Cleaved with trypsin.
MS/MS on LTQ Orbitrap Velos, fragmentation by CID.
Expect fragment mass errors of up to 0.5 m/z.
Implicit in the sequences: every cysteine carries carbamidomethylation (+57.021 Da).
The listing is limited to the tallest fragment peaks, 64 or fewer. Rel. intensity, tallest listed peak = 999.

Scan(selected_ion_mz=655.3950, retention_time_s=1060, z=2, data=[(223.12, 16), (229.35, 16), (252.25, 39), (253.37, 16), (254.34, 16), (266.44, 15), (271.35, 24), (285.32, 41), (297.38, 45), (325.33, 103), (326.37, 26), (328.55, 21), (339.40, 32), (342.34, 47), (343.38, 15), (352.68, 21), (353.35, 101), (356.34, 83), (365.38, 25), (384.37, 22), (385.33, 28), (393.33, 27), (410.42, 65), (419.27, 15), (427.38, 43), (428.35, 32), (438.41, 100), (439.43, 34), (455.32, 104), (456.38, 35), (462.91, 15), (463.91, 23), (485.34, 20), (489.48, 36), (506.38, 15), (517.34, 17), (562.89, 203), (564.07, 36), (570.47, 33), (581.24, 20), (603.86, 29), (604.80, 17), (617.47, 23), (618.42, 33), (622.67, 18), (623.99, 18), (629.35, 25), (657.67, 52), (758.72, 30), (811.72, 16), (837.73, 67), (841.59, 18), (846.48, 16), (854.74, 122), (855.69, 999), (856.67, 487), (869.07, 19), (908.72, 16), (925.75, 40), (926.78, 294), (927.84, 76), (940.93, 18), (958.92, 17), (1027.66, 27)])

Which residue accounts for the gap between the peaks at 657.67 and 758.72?
The residue matching the gap of 101.05 is threonine (T), residue mass 101.05.

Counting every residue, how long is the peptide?
Residues: 13.

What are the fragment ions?
353.35: y3+ +PAR[+10.0083]
489.48: y4+ +K[+8.0142]
657.67: y6+ +PA
758.72: y7+ +T
855.69: y8+ +P
926.78: y9+ +A
463.91: y9++
570.47: y11++ +NV
285.32: b3+ +LGN
384.37: b4+ +V
455.32: b5+ +A
837.73: y8-H2O+
438.41: b5-NH3+
356.34: a4+
427.38: a5+
439.43: b5-NH3+ 13C
456.38: b5+ 13C
856.67: y8+ 13C
927.84: y9+ 13C

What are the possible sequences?
1) LGNVAPTPAK[+8.0142]PAR[+10.0083] (very strong)

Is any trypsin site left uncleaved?
Zero missed sites.